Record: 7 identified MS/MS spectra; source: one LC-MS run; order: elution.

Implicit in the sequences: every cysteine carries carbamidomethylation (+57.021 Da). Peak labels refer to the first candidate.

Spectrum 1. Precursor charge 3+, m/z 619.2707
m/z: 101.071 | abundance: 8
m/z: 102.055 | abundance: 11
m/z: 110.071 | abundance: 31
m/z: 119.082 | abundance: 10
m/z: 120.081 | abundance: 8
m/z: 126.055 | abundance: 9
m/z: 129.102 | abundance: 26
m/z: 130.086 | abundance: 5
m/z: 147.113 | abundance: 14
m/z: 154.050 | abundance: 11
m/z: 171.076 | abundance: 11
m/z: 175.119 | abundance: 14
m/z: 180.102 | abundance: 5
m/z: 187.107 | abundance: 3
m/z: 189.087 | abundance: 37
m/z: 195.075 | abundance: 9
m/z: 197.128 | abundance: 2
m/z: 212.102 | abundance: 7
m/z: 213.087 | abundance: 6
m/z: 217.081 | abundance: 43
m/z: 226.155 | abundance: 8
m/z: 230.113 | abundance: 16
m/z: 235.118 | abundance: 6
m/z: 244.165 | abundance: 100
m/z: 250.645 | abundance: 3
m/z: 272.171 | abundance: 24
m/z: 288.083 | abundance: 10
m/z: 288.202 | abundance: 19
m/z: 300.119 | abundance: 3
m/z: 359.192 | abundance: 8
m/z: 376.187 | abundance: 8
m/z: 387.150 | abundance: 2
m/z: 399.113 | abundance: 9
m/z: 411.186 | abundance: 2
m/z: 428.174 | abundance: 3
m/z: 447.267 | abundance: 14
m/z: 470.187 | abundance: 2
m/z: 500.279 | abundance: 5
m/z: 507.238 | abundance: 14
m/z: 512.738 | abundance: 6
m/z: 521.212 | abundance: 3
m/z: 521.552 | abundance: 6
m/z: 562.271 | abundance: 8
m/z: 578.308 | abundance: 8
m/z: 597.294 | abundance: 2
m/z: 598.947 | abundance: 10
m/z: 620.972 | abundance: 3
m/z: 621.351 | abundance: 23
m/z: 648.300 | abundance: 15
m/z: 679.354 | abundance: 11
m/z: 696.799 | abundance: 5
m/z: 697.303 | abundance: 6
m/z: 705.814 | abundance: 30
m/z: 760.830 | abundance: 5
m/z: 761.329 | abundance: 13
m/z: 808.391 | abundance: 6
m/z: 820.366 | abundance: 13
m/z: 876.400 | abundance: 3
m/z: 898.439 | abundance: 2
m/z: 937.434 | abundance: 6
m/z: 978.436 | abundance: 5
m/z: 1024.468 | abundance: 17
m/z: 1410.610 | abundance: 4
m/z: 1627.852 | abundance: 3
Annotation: 147.11: y1, 447.27: y4, 578.31: y5, 679.35: y6, 808.39: y7, 937.43: y8, 1024.47: y9, 512.74: y9^2, 562.27: y10^2, 648.30: y12^2, 1410.61: y13, 705.81: y13^2, 820.37: y15^2, 217.08: b2, 129.10: y1-H2O, 130.09: y1-NH3, 696.80: y13-H2O^2, 697.30: y13-NH3^2, 760.83: y14-H2O^2, 761.33: y14-NH3^2, 300.12: b3-H2O, 428.17: b4-H2O, 189.09: a2, 288.08: int(N[Deamidated]GD), 387.15: int(N[Deamidated]GDV), 101.07: imm Q, 102.06: imm E
Sequence: SETQN[Deamidated]GDVSEETMGSRK [99%]
Protein: ATP-dependent RNA helicase DDX18 (DDX18, Q9NVP1)
Residues the ladder does not order: S1-E2, T3-Q4, G6-D7, G14-R16

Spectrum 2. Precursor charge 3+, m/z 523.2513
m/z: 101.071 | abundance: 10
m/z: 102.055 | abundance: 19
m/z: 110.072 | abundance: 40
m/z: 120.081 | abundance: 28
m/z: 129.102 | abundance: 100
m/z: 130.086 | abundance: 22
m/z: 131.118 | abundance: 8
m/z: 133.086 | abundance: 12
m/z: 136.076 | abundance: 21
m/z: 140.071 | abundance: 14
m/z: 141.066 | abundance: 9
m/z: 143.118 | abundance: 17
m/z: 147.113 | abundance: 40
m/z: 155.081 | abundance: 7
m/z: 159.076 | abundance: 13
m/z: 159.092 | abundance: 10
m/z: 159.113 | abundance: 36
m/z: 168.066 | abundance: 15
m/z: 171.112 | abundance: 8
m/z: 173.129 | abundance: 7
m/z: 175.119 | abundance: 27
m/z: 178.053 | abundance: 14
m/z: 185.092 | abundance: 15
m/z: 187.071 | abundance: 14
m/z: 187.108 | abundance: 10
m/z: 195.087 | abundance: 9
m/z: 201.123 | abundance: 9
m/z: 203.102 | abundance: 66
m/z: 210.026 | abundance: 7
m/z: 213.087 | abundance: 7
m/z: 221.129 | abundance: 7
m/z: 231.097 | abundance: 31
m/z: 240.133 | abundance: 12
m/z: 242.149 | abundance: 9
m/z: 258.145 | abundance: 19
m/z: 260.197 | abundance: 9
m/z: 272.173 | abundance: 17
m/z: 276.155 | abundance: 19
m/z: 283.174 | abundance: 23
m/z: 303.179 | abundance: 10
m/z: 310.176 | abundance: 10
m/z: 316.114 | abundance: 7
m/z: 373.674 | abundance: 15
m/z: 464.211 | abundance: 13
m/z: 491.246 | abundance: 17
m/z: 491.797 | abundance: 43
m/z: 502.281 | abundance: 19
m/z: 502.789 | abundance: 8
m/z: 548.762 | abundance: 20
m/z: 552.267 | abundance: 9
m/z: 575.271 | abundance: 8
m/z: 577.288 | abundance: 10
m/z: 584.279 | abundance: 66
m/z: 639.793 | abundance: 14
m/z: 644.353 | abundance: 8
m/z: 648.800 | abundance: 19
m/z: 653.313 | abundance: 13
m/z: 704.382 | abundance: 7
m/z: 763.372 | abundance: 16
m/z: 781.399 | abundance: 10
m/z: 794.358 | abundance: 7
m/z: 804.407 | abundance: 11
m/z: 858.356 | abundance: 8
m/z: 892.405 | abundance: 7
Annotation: 147.11: y1, 276.16: y2, 203.10: y3^2, 552.27: y4, 653.31: y5, 491.25: y8^2, 548.76: y9^2, 584.28: y10^2, 648.80: y11^2, 171.11: b1, 129.10: y1-H2O, 130.09: y1-NH3, 258.15: y2-H2O, 575.27: y10-H2O^2, 639.79: y11-H2O^2, 143.12: a1, 316.11: int(EAD), 102.06: imm E, 120.08: imm F
Sequence: [Acetyl]-KTEADAEKTFEEK [90%]
Protein: Nucleolin (NCL, P19338)
Residues the ladder does not order: A6-K8

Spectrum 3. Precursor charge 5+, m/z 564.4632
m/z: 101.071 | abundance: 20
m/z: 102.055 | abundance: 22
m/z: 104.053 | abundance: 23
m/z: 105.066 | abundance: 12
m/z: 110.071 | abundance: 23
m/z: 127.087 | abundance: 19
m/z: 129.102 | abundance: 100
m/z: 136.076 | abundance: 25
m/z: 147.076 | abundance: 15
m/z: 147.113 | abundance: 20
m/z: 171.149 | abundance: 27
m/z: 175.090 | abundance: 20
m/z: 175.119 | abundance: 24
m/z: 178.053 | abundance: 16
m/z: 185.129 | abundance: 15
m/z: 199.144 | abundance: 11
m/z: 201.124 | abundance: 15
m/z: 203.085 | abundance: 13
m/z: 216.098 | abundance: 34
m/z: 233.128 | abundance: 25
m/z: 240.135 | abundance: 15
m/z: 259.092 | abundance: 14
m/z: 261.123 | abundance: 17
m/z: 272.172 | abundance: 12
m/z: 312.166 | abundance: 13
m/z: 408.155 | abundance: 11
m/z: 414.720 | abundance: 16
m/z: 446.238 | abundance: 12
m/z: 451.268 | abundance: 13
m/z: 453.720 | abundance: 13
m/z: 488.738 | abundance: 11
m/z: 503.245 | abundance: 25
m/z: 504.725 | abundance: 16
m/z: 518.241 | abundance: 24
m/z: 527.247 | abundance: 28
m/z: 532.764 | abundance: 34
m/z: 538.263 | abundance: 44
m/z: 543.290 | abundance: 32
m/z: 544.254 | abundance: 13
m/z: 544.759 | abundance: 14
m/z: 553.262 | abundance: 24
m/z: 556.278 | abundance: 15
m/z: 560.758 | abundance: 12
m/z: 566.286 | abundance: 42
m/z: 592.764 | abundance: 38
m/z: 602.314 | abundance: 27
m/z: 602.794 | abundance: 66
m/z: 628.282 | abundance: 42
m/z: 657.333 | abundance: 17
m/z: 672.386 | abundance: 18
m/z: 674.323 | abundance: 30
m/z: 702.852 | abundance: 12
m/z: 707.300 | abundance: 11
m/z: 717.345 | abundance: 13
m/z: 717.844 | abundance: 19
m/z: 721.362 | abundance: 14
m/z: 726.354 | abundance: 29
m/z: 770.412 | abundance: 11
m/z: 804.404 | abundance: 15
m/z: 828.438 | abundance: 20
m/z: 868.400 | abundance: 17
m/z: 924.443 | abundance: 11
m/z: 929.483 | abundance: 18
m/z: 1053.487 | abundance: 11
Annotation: 312.17: y3, 538.26: y5, 924.44: y8, 1053.49: y9, 527.25: y9^2, 592.76: y10^2, 628.28: y11^2, 503.25: b5, 602.31: b6, 566.29: b11^2, 674.32: b13^2, 717.84: b14^2, 453.72: y8-H2O^2, 518.24: y9-H2O^2, 101.07: imm Q, 102.06: imm E, 104.05: imm M, 110.07: imm H
Sequence: KTSEGVTNEKGTDSQAMEEEKPEGHV with an M+1 precursor [90%]
Protein: Peptidyl-prolyl cis-trans isomerase FKBP5 (FKBP5, Q13451)
Residues the ladder does not order: K1-G5, T7-G11, T12-D13, E19-K21, P22-E23, G24-V26

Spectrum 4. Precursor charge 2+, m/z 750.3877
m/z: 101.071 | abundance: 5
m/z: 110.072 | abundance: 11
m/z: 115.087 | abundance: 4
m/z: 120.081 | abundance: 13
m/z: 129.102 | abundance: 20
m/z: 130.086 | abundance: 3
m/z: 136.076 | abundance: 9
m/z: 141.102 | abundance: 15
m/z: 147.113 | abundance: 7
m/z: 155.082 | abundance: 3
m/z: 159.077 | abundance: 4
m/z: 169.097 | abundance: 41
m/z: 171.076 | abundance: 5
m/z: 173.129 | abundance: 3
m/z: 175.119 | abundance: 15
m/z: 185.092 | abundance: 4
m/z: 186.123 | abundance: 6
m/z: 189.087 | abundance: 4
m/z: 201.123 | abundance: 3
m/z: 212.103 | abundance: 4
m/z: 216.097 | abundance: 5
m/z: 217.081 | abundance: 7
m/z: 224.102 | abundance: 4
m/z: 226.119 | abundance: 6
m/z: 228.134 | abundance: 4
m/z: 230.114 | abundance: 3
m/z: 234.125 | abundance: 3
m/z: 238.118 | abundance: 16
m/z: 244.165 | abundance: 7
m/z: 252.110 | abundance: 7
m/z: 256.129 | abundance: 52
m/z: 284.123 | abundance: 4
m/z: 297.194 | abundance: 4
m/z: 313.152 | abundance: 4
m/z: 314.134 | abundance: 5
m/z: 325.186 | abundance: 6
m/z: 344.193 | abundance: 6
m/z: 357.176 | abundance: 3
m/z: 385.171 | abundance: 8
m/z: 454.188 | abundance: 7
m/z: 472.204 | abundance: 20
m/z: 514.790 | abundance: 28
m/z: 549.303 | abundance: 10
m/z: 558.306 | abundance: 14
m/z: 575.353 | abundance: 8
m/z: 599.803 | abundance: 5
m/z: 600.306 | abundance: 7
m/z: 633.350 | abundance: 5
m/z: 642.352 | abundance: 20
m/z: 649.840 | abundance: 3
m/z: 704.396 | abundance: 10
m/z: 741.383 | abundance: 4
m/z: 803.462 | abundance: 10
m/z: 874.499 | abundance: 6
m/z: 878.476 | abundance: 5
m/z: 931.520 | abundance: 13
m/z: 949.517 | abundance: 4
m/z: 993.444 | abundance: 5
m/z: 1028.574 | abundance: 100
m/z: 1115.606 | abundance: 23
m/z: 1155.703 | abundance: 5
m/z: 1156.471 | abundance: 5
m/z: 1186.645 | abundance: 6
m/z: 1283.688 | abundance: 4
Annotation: 175.12: y1, 575.35: y5, 704.40: y6, 803.46: y7, 874.50: y8, 931.52: y9, 1028.57: y10, 514.79: y10^2, 1115.61: y11, 558.31: y11^2, 1186.65: y12, 1283.69: y13, 642.35: y13^2, 217.08: b2, 314.13: b3, 385.17: b4, 472.20: b5, 549.30: y11-H2O^2, 633.35: y13-H2O^2, 454.19: b5-H2O, 189.09: a2, 357.18: a4, 741.38: prec-H2O^2, 141.10: int(PA-CO), 155.08: int(PG), 159.08: int(AS), 169.10: int(PA), 185.09: int(SP), 226.12: int(PGA), 228.13: int(GAV), 238.12: int(PAS-H2O), 256.13: int(PAS), 284.12: int(DPA), 313.15: int(ASPG), 325.19: int(PGAV)
Sequence: TDPASPGAVETSVLR [99%]
Protein: Eosinophil peroxidase (EPX, P11678)
Residues the ladder does not order: T1-D2, T11-L14

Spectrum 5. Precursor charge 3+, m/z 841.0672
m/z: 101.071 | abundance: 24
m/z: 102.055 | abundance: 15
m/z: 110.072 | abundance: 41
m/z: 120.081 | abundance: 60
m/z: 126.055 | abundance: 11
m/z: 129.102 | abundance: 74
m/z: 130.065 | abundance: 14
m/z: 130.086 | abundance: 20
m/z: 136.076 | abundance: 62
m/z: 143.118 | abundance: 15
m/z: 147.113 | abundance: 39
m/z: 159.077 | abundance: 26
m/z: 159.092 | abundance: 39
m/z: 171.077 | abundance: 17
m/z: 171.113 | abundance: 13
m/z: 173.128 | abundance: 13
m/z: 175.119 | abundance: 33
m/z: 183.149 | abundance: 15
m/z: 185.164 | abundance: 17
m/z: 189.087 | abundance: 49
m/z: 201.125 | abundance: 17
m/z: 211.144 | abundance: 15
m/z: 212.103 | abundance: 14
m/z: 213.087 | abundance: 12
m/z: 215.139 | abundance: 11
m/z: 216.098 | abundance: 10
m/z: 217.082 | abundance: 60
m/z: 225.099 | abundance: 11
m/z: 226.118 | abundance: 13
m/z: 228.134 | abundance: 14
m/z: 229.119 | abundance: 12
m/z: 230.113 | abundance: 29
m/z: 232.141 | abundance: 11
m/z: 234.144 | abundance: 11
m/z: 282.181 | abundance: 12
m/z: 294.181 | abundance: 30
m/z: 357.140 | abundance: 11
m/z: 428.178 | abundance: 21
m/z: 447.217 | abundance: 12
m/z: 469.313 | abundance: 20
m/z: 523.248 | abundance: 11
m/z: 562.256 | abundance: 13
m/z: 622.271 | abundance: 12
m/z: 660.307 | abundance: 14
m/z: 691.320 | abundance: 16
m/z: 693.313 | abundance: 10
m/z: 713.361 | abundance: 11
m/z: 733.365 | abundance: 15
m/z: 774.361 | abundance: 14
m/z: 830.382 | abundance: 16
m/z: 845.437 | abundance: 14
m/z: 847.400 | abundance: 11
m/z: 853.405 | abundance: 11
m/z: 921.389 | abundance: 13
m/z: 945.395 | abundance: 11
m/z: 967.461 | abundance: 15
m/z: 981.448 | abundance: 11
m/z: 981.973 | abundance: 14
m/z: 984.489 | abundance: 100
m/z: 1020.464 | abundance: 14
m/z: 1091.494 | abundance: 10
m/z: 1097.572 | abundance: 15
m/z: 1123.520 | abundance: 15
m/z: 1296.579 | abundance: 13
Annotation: 147.11: y1, 294.18: y2, 523.25: y4, 660.31: y5, 774.36: y6, 984.49: y8, 1097.57: y9, 981.45: y16^2, 217.08: b2, 129.10: y1-H2O, 130.09: y1-NH3, 967.46: y8-NH3, 357.14: b4-H2O, 428.18: b5-H2O, 189.09: a2, 143.12: int(LG-CO), 159.08: int(TG), 171.11: int(LG), 183.15: int(IP-CO), 211.14: int(IP), 212.10: int(TGA-H2O), 228.13: int(IN), 230.11: int(TGA), 101.07: imm Q, 102.06: imm E, 110.07: imm H, 120.08: imm F, 136.08: imm Y, 159.09: imm W
Sequence: SETGALGENYSWQIPINHNDFK with an M+1 precursor [90%]
Protein: Protein mono-ADP-ribosyltransferase PARP9 (PARP9, Q8IXQ6)
Residues the ladder does not order: S1-E2, T3-L6, G7-Q13, P15-I16, N19-D20

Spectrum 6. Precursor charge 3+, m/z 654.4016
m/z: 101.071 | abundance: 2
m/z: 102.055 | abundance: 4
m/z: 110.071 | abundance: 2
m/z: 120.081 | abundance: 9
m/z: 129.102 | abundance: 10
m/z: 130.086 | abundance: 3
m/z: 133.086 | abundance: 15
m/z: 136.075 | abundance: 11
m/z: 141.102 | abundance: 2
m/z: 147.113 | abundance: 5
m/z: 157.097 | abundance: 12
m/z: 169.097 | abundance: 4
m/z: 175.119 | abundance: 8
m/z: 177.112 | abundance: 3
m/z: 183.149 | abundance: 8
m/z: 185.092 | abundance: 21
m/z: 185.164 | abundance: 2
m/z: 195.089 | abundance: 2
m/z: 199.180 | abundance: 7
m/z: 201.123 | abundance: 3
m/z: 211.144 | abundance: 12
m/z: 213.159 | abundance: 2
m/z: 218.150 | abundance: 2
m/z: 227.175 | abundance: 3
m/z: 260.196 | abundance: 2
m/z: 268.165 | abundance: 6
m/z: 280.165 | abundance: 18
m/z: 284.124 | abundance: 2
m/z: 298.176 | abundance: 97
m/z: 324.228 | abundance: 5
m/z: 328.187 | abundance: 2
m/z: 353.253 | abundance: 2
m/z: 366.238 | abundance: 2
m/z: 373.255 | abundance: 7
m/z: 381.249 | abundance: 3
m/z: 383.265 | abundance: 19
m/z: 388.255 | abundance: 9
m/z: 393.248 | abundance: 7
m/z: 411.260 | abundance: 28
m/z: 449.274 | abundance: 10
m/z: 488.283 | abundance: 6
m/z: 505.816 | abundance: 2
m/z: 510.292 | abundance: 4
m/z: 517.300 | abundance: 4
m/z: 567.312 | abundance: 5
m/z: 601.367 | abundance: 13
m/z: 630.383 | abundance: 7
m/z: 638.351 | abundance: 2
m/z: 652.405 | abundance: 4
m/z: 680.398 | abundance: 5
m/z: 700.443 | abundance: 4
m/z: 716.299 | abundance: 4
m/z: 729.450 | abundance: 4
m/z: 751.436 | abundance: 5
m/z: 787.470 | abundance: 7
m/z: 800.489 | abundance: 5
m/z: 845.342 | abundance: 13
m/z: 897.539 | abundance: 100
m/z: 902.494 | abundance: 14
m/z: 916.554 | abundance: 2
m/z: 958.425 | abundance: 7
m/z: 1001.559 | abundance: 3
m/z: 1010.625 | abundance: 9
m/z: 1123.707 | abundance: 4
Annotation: 147.11: y1, 218.15: y2, 388.26: y4, 517.30: y5, 630.38: y6, 729.45: y7, 800.49: y8, 897.54: y9, 449.27: y9^2, 1010.63: y10, 505.82: y10^2, 1123.71: y11, 787.47: b14^2, 129.10: y1-H2O, 130.09: y1-NH3, 201.12: y2-NH3, 141.10: b2-H2O^2, 177.11: b3-NH3^2, 268.17: int(PAV), 280.17: int(SPL-H2O), 298.18: int(SPL), 324.23: int(PLL), 381.25: int(LPAV), 411.26: int(SPLL), 510.29: int(PAVLE), 567.31: int(PAVLEG), 101.07: imm Q, 102.06: imm E
Sequence: [Acetyl]-KKAQRSPLLPAVLEGLAK [95%]
Protein: Nucleolar complex protein 3 homolog (NOC3L, Q8WTT2)
Residues the ladder does not order: K1-P7, G15-L16

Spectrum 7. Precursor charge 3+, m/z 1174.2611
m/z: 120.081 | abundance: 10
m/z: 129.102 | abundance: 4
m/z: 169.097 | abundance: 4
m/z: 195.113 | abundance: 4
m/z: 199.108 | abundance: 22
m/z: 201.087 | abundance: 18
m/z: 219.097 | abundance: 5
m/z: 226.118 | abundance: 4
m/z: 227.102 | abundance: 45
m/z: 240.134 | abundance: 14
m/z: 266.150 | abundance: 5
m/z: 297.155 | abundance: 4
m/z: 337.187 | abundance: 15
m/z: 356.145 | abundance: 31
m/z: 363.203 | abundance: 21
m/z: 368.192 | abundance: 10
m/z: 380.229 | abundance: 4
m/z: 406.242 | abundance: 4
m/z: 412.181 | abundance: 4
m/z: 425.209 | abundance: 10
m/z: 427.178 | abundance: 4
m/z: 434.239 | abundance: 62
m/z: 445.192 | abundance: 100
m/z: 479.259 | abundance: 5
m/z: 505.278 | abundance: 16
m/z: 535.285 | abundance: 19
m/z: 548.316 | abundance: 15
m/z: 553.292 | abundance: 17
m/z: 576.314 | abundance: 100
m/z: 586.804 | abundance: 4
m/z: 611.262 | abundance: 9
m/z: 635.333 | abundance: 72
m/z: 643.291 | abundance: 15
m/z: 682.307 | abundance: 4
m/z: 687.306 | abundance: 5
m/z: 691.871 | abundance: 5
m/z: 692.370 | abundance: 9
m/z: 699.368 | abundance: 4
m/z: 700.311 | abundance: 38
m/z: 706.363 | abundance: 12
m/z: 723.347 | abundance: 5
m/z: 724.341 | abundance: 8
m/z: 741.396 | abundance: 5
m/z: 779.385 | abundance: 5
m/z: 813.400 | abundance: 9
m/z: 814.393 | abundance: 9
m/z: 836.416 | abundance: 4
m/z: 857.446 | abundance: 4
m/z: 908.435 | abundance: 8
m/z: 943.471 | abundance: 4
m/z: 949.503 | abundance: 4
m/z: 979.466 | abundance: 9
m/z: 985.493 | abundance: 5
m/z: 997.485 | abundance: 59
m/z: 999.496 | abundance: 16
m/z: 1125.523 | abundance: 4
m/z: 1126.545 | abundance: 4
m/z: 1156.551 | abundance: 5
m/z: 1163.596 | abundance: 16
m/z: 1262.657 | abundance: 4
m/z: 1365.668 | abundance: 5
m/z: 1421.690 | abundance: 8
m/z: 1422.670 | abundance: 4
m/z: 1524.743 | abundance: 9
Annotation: 219.10: y2, 445.19: y4, 643.29: y6, 700.31: y7, 813.40: y8, 997.49: y10, 1421.69: y15, 240.13: b3, 337.19: b4, 434.24: b5, 505.28: b6, 576.31: b7, 201.09: y2-H2O, 427.18: y4-H2O, 682.31: y7-H2O, 979.47: y10-H2O, 406.24: a5, 548.32: a7, 169.10: int(AP), 195.11: int(PP), 199.11: int(PT), 226.12: int(QP), 227.10: int(PE), 266.15: int(APP), 297.16: int(AQP), 356.15: int(PEE), 363.20: int(APPP), 368.19: int(PAAQ), 120.08: imm F
Sequence: AAPPPAAPPASAGAGNLLVDVFDGPAAQPSLGPTPEEA [90%]
Protein: AP-2 complex subunit alpha-1 (AP2A1, O95782)
Residues the ladder does not order: A1-P3, P8-D23, G24-Q28, P29-S30, P33-T34, P35-E36, E37-A38

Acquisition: Organism(s): Homo sapiens. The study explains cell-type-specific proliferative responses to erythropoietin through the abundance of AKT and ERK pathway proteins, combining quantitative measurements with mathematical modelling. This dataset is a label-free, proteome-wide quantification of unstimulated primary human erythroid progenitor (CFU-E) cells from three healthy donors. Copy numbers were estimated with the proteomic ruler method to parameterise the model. Conditions of this sample: strain: primary erythroid progenitor (CFU-E) cells; material: whole cell lysate; clinical group: healthy donor; treatment: unstimulated, growth factor deprived; method: label-free LC-MS/MS, Q Exactive. Peptide fragmentation: HCD.